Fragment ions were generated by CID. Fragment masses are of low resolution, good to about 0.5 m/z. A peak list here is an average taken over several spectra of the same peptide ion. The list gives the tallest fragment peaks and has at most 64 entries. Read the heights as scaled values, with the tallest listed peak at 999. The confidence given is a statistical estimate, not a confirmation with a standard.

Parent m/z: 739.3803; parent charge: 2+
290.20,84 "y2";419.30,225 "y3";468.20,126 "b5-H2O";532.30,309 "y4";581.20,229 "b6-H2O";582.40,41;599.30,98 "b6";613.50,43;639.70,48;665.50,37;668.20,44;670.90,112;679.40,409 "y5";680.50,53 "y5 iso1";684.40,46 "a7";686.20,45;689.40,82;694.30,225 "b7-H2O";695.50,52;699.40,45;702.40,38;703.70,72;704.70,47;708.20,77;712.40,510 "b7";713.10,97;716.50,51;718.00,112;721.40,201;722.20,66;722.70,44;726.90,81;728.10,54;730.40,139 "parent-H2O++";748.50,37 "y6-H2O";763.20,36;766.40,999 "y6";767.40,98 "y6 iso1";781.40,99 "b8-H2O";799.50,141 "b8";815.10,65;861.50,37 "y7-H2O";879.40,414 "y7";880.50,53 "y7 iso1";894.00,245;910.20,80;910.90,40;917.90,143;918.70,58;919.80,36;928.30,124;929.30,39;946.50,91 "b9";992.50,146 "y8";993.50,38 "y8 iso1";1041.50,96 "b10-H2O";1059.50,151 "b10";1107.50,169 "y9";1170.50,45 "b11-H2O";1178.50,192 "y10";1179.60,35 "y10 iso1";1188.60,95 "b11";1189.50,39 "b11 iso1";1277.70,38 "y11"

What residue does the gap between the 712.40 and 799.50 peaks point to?
The interval measures 87.10 and matches serine (S), residue mass 87.03.

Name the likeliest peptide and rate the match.
EAVADLLSFLEDR (0.99)

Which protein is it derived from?
Vacuolar protein 8 (vac8, O43028), residues 26 to 38.

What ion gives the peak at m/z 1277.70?
Identity of m/z 1277.70: y11 - the last 11 residues (VADLLSFLEDR), charge 1+.